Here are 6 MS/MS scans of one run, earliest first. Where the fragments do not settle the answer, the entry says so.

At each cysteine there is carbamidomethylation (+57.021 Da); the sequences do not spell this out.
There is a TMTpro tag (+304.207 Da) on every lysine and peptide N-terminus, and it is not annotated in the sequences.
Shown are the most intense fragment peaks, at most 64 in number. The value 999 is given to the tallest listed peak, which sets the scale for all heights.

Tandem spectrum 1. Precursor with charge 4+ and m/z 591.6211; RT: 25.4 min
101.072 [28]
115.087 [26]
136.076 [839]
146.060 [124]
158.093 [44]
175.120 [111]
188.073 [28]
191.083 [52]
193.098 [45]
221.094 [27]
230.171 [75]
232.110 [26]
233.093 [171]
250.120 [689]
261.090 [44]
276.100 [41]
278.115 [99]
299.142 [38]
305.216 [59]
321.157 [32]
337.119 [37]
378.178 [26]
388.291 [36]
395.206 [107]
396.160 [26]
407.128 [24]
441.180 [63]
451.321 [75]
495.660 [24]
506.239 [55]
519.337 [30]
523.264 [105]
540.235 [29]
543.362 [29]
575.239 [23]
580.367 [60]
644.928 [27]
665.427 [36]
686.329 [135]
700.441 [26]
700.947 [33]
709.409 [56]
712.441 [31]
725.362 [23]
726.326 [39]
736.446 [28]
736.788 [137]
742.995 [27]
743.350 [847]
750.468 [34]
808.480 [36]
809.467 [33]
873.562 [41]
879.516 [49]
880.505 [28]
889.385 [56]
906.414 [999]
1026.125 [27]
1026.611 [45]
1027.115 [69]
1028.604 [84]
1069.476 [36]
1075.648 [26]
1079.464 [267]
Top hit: RVPQAKPVAVEEK
ID confidence: 0.90
Precursor mass error: +1.5 ppm
Intensity explained: 8%
Residues whose order the peaks leave open: R1-K6, P7-V8
Ion assignments: 451.321 -> y1 | 580.367 -> y2 | 709.409 -> y3 | 808.480 -> y4 | 879.516 -> y5 | 1075.648 -> y7 | 644.928 -> b6^2 | 742.995 -> b8^2 | 495.660 -> b8^3 | 519.337 -> b9^3 | 543.362 -> b2-NH3 | 101.072 -> immonium Q | 305.216 -> tag ion

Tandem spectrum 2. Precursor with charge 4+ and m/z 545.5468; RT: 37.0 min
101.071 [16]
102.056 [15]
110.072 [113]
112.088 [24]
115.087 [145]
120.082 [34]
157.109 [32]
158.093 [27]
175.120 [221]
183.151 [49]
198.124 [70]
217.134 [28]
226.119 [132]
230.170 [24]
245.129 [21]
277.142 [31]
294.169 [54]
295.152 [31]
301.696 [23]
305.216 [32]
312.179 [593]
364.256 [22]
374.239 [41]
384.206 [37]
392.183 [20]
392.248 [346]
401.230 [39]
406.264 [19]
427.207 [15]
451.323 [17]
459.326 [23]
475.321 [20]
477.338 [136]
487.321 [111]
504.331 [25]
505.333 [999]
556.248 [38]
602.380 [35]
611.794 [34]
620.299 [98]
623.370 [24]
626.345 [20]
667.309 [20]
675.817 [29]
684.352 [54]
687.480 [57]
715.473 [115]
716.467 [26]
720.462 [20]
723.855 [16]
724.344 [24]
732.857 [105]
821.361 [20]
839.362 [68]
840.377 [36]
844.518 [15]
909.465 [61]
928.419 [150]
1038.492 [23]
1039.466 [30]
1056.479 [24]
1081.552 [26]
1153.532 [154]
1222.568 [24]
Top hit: SIPIPQPFRPADEDHR
ID confidence: 0.99
Precursor mass error: +3.4 ppm
Intensity explained: 77%
Residues whose order the peaks leave open: P5-Q6, P7-R9, P10-D12
Ion assignments: 175.120 -> y1 | 312.179 -> y2 | 427.207 -> y3 | 556.248 -> y4 | 839.362 -> y7 | 620.299 -> y10^2 | 732.857 -> y12^2 | 392.248 -> b1 | 505.333 -> b2 | 602.380 -> b3 | 715.473 -> b4 | 157.109 -> y1-H2O | 158.093 -> y1-NH3 | 294.169 -> y2-H2O | 295.152 -> y2-NH3 | 821.361 -> y7-H2O | 1222.568 -> y10-NH3 | 675.817 -> y11-NH3^2 | 723.855 -> y12-H2O^2 | 724.344 -> y12-NH3^2 | 487.321 -> b2-H2O | 364.256 -> a1 | 477.338 -> a2 | 687.480 -> a4 | 198.124 -> int(PQ-CO) | 217.134 -> int(PF-CO) | 226.119 -> int(PQ) | 245.129 -> int(PF) | 401.230 -> int(PFR) | 626.345 -> int(PQPFR) | 684.352 -> int(PFRPAD) | 101.071 -> immonium Q | 102.056 -> immonium E | 110.072 -> immonium H | 112.088 -> immonium R-NH3 | 120.082 -> immonium F | 305.216 -> tag ion

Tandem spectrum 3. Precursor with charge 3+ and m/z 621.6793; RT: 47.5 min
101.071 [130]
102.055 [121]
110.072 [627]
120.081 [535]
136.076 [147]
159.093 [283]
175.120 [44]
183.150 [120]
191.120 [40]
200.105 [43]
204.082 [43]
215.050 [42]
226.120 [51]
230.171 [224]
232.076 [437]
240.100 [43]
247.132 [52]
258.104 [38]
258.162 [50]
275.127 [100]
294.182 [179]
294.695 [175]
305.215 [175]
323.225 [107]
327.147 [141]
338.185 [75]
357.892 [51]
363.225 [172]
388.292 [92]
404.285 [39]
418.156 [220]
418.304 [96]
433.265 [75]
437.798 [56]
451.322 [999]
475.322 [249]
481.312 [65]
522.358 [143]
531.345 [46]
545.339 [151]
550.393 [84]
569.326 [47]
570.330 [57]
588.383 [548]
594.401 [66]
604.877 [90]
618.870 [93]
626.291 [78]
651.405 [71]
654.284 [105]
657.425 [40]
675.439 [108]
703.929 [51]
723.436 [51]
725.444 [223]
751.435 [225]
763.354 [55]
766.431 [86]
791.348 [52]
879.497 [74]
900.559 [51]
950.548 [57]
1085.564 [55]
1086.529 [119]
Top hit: LGFEQAFDEAK
ID confidence: 0.99
Precursor mass error: +4.8 ppm
Intensity explained: 34%
Residues whose order the peaks leave open: F3-E4, A6-F7
Ion assignments: 451.322 -> y1 | 522.358 -> y2 | 651.405 -> y3 | 766.431 -> y4 | 418.304 -> b1 | 475.322 -> b2 | 751.435 -> b4 | 879.497 -> b5 | 594.401 -> a3 | 723.436 -> a4 | 101.071 -> immonium Q | 102.055 -> immonium E | 120.081 -> immonium F | 305.215 -> tag ion

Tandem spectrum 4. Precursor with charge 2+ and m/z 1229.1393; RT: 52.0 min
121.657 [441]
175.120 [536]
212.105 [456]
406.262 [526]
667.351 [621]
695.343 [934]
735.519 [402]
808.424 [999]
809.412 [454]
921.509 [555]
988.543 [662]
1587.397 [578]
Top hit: TECLIQQYEAVSLLNSER
ID confidence: 0.90
Precursor mass error: +4.0 ppm
Intensity explained: 67%
Residues whose order the peaks leave open: E2-C3, Q6-E9, A10-E17
Ion assignments: 175.120 -> y1 | 988.543 -> y9 | 406.262 -> b1 | 695.343 -> b3 | 808.424 -> b4 | 921.509 -> b5 | 667.351 -> a3

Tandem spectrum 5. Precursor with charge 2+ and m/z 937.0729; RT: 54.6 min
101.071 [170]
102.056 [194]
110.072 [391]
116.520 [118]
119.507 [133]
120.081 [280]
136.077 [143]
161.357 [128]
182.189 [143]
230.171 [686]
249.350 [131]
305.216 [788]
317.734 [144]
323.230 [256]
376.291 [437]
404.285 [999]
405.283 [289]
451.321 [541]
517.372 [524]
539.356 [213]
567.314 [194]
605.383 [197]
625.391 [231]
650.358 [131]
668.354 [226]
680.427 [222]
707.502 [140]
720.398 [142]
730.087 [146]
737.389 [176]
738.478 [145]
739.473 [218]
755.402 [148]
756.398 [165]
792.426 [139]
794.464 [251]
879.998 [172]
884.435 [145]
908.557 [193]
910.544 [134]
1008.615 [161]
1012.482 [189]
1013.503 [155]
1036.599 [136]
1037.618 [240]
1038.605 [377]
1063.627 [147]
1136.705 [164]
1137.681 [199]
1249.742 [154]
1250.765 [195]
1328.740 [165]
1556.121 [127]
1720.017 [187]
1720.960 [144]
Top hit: VLYNLEVLSSK
ID confidence: 0.99
Precursor mass error: +5.1 ppm
Intensity explained: 37%
Residues whose order the peaks leave open: L5-E6
Ion assignments: 451.321 -> y1 | 625.391 -> y3 | 738.478 -> y4 | 404.285 -> b1 | 517.372 -> b2 | 680.427 -> b3 | 794.464 -> b4 | 1036.599 -> b6 | 376.291 -> a1 | 1008.615 -> a6 | 102.056 -> immonium E | 136.077 -> immonium Y | 305.216 -> tag ion

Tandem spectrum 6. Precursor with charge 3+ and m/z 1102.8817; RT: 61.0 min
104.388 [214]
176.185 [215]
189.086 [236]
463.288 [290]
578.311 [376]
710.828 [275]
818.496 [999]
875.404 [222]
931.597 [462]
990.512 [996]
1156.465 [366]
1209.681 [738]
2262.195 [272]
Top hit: LLASEIYDILQSSNLADGDSFNEMNSR
ID confidence: 0.60
Ion assignments: 1156.465 -> y10 | 818.496 -> b5 | 1209.681 -> b8

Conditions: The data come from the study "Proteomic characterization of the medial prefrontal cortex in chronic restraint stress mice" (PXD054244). Organism: Mus musculus. Experimental condition: material: medial prefrontal cortex. Cleaved with trypsin. The experiment used Orbitrap Fusion Lumos as its mass spectrometer.